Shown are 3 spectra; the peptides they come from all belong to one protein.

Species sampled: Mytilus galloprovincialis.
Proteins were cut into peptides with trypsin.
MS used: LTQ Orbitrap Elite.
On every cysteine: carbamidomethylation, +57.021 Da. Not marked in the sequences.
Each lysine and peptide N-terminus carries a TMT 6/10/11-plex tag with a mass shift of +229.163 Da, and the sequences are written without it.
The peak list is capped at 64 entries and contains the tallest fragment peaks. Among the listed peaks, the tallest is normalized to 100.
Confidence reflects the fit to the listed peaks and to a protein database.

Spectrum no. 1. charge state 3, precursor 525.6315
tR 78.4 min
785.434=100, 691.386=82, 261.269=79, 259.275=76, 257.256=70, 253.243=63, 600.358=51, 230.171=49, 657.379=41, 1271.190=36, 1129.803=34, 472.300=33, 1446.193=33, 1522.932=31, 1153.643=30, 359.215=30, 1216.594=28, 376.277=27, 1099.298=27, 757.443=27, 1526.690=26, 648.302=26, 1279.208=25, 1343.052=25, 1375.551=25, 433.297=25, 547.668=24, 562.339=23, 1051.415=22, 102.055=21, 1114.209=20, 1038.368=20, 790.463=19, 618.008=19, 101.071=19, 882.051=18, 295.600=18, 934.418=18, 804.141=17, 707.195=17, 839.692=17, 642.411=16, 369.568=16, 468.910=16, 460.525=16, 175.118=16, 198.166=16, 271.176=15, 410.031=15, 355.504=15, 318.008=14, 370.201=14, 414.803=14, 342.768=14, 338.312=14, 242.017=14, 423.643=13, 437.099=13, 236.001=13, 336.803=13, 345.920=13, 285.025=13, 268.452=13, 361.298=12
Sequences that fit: {"ELQGQVEEGK": 0.99}
Fragment annotation: b_5 (785.434), y_4 (691.386), b_3 (600.358), whole tag (230.171), b_4 (657.379), b_2 (472.300), b_1 (359.215), y_1 (376.277), a_5 (757.443), y_2 (433.297), y_3 (562.339), E immonium (102.055), y_5 (790.463), Q immonium (101.071)

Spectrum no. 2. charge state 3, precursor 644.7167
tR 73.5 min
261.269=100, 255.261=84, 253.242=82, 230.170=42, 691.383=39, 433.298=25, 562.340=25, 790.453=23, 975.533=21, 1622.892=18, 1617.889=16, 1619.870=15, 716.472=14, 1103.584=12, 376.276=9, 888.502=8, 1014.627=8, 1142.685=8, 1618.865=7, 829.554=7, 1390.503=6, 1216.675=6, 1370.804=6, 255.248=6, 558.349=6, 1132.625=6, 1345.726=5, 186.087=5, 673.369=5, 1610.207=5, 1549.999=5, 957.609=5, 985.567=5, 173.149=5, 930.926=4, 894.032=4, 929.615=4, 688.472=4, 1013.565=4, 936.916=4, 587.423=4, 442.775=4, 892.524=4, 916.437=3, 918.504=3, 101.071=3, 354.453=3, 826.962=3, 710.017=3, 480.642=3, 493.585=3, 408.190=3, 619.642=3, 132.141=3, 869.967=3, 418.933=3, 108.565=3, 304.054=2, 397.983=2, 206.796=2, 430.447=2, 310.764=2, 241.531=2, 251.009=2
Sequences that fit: {"KELQGQVEEGK": 0.99}
Fragment annotation: whole tag (230.170), y_4 (691.383), y_2 (433.298), y_3 (562.340), y_5 (790.453), y_7 (975.533), b_2 (716.472), y_8 (1103.584), y_1 (376.276), b_5 (1014.627), b_6 (1142.685), b_3 (829.554), y_9 (1216.675), b_8 (1370.804), y_10 (1345.726), y_10(2+) (673.369), b_4 (957.609), a_4 (929.615), a_2 (688.472), b_1 (587.423), y_6 (918.504), Q immonium (101.071)

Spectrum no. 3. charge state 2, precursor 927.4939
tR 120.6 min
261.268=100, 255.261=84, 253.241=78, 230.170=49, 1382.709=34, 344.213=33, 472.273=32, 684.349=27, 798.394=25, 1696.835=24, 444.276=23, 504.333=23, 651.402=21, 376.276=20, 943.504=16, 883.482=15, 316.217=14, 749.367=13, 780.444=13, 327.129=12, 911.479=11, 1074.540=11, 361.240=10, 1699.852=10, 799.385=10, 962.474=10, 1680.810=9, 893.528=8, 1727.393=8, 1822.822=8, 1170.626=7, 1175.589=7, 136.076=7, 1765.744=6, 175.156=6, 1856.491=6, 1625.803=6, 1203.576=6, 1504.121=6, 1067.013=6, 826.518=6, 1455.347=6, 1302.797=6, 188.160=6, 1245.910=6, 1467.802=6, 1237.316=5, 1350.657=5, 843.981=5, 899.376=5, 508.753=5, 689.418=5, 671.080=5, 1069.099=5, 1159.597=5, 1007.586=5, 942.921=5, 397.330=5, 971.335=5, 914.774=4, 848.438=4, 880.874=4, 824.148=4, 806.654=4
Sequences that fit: {"NQPDNIYEFGAK": 0.99}
Fragment annotation: whole tag (230.170), y_10 (1382.709), b_1 (344.213), b_2 (472.273), b_4 (684.349), b_5 (798.394), a_2 (444.276), y_3 (504.333), y_4 (651.402), y_1 (376.276), y_6 (943.504), a_6 (883.482), a_1 (316.217), y_5 (780.444), int(PDN) (327.129), b_6 (911.479), b_7 (1074.540), y_8 (1170.626), a_8 (1175.589), Y immonium (136.076), b_8 (1203.576), b_9 (1350.657)
Likely interfering peptide: FNEEVNPGYTVK, charge 2, m/z 928.00; its peaks: b_4 (749.367), b_5 (848.438), y_6 (893.528), b_6 (962.474)

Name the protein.
Peroxin-19 (MGAL_10B046529, A0A8B6H8H9).

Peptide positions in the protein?
NQPDNIYEFGAK (30-41), KELQGQVEEGK (378-388), ELQGQVEEGK (379-388).

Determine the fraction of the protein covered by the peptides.
Coverage 3% (23/797 residues).